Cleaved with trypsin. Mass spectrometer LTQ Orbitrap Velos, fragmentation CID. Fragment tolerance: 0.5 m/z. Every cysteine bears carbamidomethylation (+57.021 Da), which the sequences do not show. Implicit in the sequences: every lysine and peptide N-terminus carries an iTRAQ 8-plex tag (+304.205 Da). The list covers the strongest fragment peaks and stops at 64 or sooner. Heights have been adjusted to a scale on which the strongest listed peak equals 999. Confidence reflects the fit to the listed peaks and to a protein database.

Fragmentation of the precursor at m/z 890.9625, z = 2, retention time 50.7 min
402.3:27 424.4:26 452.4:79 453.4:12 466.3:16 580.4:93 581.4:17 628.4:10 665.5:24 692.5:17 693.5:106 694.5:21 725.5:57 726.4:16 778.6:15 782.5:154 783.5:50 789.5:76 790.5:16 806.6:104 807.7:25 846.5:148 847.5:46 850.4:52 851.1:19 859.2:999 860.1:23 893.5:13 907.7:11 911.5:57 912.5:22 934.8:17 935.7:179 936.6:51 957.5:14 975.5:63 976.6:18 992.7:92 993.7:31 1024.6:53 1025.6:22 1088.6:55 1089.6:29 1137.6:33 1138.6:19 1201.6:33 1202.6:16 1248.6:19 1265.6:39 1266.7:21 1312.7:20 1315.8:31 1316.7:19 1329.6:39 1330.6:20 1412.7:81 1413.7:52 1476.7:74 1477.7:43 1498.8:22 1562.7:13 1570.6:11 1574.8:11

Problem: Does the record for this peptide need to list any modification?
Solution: Yes, namely oxidation on M11.

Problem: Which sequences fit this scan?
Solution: FQLLEGPPESM(+15.99)GR
Match probability: 0.99

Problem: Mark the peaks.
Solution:
a1	424.4
b1	452.4
b1 13C	453.4
y4	466.3
b2	580.4
b2 13C	581.4
a3	665.5
b3	693.5
b3 13C	694.5
y7	789.5
y7 13C	790.5
b4	806.6
b4 13C	807.7
y8	846.5
y8 13C	847.5
b5	935.7
b5 13C	936.6
y9-18	957.5
y9	975.5
y9 13C	976.6
b6	992.7
b6 13C	993.7
y10	1088.6
y11	1201.6
y11 13C	1202.6
b9	1315.8
b9 13C	1316.7
y12	1329.6
y12 13C	1330.6